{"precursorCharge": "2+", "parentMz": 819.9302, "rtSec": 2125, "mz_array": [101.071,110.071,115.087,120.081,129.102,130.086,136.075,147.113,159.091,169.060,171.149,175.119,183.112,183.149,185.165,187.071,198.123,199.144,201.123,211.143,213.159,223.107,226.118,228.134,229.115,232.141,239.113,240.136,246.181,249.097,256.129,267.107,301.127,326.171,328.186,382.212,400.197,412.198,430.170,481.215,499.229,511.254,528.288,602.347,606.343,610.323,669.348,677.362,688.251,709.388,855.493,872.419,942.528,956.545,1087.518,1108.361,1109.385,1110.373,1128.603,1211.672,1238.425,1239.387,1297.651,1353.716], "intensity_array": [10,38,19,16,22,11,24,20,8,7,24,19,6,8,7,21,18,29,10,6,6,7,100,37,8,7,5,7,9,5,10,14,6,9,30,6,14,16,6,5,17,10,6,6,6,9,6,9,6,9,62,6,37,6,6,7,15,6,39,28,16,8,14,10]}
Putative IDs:
  EGVPQWSPGVQEVVK 0.99
Modifications: none | Formula: C74H115N19O23 | Matched intensity: 36% | Bond coverage: 8 of 14 | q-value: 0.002 | Order not fixed by the main ion series: E1-G2, P4-Q5, P8-V10, Q11-V13
Explained peaks: Q immonium = 101.071, y1-H2O = 129.102, y1-NH3 = 130.086, y1 = 147.113, W immonium = 159.091, b2-H2O = 169.060, b2 = 187.071, y2 = 246.181, int(EVV) = 328.186, int(PQW) = 412.198, int(PQWS) = 499.229, b5 = 511.254, y5 = 602.347, int(PGVQEV) = 610.323, y12++ = 677.362, y8 = 855.493, y9 = 942.528, y10 = 1128.603, y12 = 1353.716

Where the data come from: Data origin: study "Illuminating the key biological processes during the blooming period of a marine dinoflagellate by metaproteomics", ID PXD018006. The sample was obtained from Prorocentrum donghaiense. For digestion, trypsin was used. The measurements used Q Exactive HF as the mass spectrometer and HCD for fragmentation.